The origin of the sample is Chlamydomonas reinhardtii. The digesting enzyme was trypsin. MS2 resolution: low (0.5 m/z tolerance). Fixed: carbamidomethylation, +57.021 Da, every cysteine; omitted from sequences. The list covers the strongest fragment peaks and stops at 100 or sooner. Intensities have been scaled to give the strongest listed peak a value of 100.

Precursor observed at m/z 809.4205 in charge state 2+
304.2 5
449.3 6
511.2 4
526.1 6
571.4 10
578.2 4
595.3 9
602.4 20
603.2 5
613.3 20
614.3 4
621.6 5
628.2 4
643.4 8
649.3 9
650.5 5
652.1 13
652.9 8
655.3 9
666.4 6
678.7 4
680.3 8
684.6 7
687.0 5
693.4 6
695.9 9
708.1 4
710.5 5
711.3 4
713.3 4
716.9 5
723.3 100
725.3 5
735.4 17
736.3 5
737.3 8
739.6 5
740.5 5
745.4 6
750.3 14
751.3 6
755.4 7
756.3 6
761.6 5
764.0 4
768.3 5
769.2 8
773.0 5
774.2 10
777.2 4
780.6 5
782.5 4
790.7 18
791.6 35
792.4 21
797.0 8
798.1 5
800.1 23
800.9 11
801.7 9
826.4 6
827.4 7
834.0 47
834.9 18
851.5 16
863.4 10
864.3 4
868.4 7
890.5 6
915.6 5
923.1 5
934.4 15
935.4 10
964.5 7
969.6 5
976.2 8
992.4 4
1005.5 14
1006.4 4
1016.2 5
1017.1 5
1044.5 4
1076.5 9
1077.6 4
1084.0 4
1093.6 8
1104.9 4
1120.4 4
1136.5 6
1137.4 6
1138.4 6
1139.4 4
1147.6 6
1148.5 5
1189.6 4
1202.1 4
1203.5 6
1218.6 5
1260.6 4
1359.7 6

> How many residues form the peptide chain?
Residues: 18.

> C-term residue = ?
It is lysine (K).

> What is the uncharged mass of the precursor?
1616.826 Da, which is the difference m/z − 1.00728 multiplied by 2.

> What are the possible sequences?
VAAGTAAAAAITAEAACK, high

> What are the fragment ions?
mz,ion
449.3,y4
578.2,y5 +E
649.3,y6 +A
750.3,y7 +T
863.4,y8 +I
934.4,y9 +A
1005.5,y10 +A
1076.5,y11 +A
1147.6,y12 +A
1218.6,y13 +A
613.3,b8
755.4,b10 +AA
868.4,b11 +I
969.6,b12 +T
1359.7,y15-NH3
595.3,b8-H2O
666.4,b9-H2O
737.3,b10-H2O
614.3,b8 M+1
751.3,y7 M+1
864.3,y8 M+1
935.4,y9 M+1
1006.4,y10 M+1
1077.6,y11 M+1
1148.5,y12 M+1